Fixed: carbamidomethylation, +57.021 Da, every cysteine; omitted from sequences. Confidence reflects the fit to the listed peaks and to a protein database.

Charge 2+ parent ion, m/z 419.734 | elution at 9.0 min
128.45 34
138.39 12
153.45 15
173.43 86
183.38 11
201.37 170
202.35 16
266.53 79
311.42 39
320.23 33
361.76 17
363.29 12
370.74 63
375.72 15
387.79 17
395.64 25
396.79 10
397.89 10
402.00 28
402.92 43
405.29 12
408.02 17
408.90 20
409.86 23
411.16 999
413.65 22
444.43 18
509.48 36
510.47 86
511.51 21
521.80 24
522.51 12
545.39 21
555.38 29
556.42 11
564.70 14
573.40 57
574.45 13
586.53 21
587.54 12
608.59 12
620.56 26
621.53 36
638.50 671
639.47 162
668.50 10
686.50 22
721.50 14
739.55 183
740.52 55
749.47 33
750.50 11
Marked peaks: 266.53 = y2, 510.47 = y4, 638.50 = y5, 739.55 = y6, 201.37 = b2, 573.40 = b5, 686.50 = b6, 620.56 = y5-H2O, 621.53 = y5-NH3, 311.42 = b3-H2O, 555.38 = b5-H2O, 173.43 = a2, 545.39 = a5, 411.16 = p-H2O(2+), 511.51 = y4 13C, 574.45 = b5 13C, 639.47 = y5 13C, 740.52 = y6 13C
What it could be:
#1 VTQDELK(+6) | 0.99
PTMs: a heavy SILAC label on K7; Calculated mass: 837.4539 Da; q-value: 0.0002; From protein: Nucleolin (NCL, P19338); Species: Homo sapiens; Order not shown by the fragments: D4-E5

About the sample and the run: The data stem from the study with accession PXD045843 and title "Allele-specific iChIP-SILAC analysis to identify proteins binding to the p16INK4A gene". Sample from Homo sapiens. Conditions of this sample: strain: HCT116; material: cells; treatment: anti-FLAG immunoprecipitation (iChIP of p16INK4A locus). Digestion was done with trypsin. The measurements used LTQ Orbitrap Velos as the mass spectrometer and CID for fragmentation. Fragment masses are of low resolution, good to about 0.5 m/z.